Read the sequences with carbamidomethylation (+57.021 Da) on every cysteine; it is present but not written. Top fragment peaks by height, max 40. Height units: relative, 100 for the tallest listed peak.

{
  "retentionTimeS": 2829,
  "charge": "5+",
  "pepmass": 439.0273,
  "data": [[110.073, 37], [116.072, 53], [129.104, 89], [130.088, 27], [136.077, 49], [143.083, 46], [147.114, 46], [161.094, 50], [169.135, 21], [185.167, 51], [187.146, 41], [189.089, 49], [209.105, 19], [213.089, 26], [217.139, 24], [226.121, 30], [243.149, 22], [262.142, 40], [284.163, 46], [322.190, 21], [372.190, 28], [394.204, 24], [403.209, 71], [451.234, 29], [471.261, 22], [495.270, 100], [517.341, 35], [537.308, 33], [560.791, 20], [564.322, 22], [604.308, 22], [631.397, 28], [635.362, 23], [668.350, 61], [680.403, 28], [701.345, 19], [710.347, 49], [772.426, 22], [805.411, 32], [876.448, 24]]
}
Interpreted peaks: 495.270 y(8)++, 129.104 y(1)-H2O, 403.209 y(6)++, 668.350 y(5), 161.094 a(2), 710.347 y(12)++, 189.089 b(2), 284.163 b(3)-H2O, 147.114 y(1), 262.142 y(2), 110.073 imm. H, 537.308 y(4), 805.411 y(6), 372.190 int. NKE, 130.088 y(1)-NH3, 213.089 int. PD, 394.204 y(6)-H2O++, 876.448 y(7), 772.426 b(7), 243.149 int. NK, 604.308 y(10)++, 471.261 int. VNKE, 322.190 int. LAH, 560.791 y(9)++, 209.105 int. AH, 701.345 y(12)-H2O++
What it could be:
1) STLVNKEPDSMLAHMFKDK (secure)
Mods: none
Mass error: +8.6 ppm
Share of listed intensity explained: 68%
Bonds covered: 11 of 18
Order taken from the database: S1-T2, L3-E7, P8-D9, F16-K17

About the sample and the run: Sample: Homo sapiens. The peptides come from proteins digested with trypsin. Frag. method: HCD.